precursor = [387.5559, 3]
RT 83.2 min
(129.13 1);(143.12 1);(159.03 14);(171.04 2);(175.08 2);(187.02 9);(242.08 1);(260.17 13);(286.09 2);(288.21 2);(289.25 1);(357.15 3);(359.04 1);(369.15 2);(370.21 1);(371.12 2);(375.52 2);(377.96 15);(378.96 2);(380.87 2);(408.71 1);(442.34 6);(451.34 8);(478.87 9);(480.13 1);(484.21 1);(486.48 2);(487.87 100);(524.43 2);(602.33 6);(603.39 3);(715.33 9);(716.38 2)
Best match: SVGTLKEADLK (0.99)
Mods: none
Chemical formula: C50H89N13O18
Share of listed intensity explained: 76%
Bonds covered: 3 of 10
Precursor neutral mass: 1159.646 Da
Order not shown by the fragments: S1-V2, G3-E7, A8-D9, L10-K11
Marked peaks: a2 at 159.03 | b2 at 187.02 | y2 at 260.17 | y3-18 at 357.15 | b9-18^2 at 442.34 | b9^2 at 451.34 | y9-18^2 at 478.87 | y9^2 at 487.87 | b7 at 715.33 | b7+i at 716.38

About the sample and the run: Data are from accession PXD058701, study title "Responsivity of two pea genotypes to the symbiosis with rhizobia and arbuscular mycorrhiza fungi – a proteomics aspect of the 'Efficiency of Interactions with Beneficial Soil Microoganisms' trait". Origin (species): Lathyrus oleraceus. Protease used: trypsin. Acquisition details: instrument LTQ Orbitrap, fragmentation CID. MS2 resolution: low (0.5 m/z tolerance).